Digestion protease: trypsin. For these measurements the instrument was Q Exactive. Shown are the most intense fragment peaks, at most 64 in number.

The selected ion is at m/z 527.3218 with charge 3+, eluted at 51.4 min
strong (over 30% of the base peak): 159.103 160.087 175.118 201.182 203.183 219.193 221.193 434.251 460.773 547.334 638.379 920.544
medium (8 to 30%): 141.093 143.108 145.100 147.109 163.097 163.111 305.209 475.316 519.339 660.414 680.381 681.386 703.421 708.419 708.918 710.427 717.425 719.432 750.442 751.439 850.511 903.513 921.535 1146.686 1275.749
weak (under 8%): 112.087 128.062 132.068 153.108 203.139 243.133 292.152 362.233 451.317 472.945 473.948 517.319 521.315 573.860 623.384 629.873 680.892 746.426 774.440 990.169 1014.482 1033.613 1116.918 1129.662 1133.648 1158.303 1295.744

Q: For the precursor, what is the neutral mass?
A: The expression (m/z − 1.00728) × 3 evaluates to 1578.944 Da.

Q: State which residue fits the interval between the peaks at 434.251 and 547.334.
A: The two peaks differ by 113.083; this matches leucine or isoleucine (L/I), residue mass 113.084.

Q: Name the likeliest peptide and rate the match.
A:
  [iTRAQ8plex]-ELLPTK[iTRAQ8plex]DR | very likely

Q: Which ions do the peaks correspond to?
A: y1 +R (175.118) | y5 (920.544) | y5++ (460.773) | y6 +L (1033.613) | y6++ (517.319) | y7 +L (1146.686) | y7++ (573.860) | b1 +[iTRAQ8plex]-E (434.251) | b2 +L (547.334) | b3 +L (660.414) | b7++ (703.421) | y5-NH3 (903.513) | y7-NH3 (1129.662) | a2 (519.339) | precursor-H2O+++ (521.315) | int. PTK[iTRAQ8plex]D (746.426) | imm. R-NH3 (112.087) | whole tag (305.209)